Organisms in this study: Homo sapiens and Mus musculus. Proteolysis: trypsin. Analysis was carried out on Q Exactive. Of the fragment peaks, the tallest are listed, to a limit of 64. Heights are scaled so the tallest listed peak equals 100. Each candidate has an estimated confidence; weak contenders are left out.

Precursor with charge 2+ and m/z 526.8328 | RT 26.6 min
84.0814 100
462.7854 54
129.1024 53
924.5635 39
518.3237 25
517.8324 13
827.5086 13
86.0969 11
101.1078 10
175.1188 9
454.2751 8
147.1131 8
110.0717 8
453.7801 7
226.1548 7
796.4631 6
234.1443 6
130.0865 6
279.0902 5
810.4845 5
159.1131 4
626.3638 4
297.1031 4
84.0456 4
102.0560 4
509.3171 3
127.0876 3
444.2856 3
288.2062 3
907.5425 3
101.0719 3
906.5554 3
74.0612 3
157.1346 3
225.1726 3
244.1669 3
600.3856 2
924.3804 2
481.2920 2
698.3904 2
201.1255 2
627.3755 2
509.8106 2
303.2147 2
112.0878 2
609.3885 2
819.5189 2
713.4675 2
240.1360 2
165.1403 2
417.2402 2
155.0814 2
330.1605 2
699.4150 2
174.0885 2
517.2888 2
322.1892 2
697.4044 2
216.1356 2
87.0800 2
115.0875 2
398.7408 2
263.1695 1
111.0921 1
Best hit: KPNLRPISK [99%]
Mods: none
Molecular formula: C47H85N15O12
Monoisotopic mass: 1051.6502 Da
Cleavages seen: 7 of 8
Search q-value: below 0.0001
Protein: SH3 and PX domain-containing protein 2B (SH3PXD2B, A1X283)
Position in protein: 609-617
Organism: Homo sapiens
Peak annotations:
84.0814 100 K-NH3 immonium
462.7854 54 y8++
129.1024 53 y1-H2O+
924.5635 39 y8+
518.3237 25 precursor-NH3++
517.8324 13 precursor-H2O++
827.5086 13 y7+
86.0969 11 L/I immonium
101.1078 10 a1+
175.1188 9 ?
454.2751 8 y8-NH3++
147.1131 8 y1+
110.0717 8 ?
453.7801 7 b8++
226.1548 7 b2+
796.4631 6 ?
234.1443 6 y2+
130.0865 6 y1-NH3+
279.0902 5 ?
810.4845 5 y7-NH3+
159.1131 4 ?
626.3638 4 ?
297.1031 4 ?
84.0456 4 ?
102.0560 4 ?
509.3171 3 ?
127.0876 3 ?
444.2856 3 y4+
288.2062 3 ?
907.5425 3 y8-NH3+
101.0719 3 ?
906.5554 3 b8+
74.0612 3 ?
157.1346 3 ?
225.1726 3 ?
244.1669 3 ?
600.3856 2 y5+
924.3804 2 ?
481.2920 2 int(PNLR)
698.3904 2 ?
201.1255 2 int(IS)
627.3755 2 ?
509.8106 2 ?
303.2147 2 ?
112.0878 2 R-NH3 immonium
609.3885 2 b5+
819.5189 2 b7+
713.4675 2 y6+
240.1360 2 ?
165.1403 2 ?
417.2402 2 ?
155.0814 2 ?
330.1605 2 ?
699.4150 2 ?
174.0885 2 ?
517.2888 2 ?
322.1892 2 b3-H2O+
697.4044 2 ?
216.1356 2 y2-H2O+
87.0800 2 ?
115.0875 2 ?
398.7408 2 ?
263.1695 1 ?
111.0921 1 ?